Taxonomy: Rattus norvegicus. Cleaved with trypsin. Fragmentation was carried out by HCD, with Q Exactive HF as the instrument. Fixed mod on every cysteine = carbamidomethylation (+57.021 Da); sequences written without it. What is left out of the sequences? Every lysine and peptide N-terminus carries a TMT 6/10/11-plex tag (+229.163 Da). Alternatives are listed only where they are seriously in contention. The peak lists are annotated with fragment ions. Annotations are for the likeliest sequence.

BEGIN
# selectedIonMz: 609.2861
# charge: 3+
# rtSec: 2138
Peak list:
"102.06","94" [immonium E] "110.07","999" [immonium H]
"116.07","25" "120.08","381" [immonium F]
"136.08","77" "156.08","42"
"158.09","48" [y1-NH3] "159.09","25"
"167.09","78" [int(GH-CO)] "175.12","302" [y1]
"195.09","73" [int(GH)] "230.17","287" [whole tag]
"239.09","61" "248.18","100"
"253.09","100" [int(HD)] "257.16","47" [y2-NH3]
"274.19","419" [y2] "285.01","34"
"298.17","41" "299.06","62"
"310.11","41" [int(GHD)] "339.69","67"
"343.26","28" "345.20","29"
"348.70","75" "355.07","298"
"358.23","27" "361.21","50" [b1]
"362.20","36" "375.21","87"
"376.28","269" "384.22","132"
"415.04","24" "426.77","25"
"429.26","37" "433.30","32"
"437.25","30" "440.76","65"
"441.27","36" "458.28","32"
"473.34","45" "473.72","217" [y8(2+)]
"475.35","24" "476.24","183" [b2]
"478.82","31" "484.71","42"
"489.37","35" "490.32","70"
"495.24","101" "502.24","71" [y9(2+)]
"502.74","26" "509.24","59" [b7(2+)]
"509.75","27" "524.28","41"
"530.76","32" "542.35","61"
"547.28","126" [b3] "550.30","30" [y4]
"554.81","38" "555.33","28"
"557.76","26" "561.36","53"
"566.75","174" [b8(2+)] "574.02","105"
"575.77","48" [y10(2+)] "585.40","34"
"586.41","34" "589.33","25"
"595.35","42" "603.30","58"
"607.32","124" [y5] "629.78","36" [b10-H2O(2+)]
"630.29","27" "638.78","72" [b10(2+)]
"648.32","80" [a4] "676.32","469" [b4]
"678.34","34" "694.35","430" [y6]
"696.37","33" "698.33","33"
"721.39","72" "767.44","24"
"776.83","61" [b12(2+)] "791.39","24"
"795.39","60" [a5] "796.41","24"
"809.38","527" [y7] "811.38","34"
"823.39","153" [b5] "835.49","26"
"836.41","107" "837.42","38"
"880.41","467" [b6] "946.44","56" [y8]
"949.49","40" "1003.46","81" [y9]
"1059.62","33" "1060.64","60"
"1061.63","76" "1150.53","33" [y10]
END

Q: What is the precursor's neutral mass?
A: By the relation M = (m/z − 1.00728) × 3, M is 1824.836 Da.

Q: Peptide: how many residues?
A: Residues: 14.

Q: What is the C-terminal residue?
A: R, arginine.

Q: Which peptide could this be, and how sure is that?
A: MDAEFGHDSGFEVR [near certain]

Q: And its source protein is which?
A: Amyloid-beta precursor protein (App, P08592), residues 671 to 684.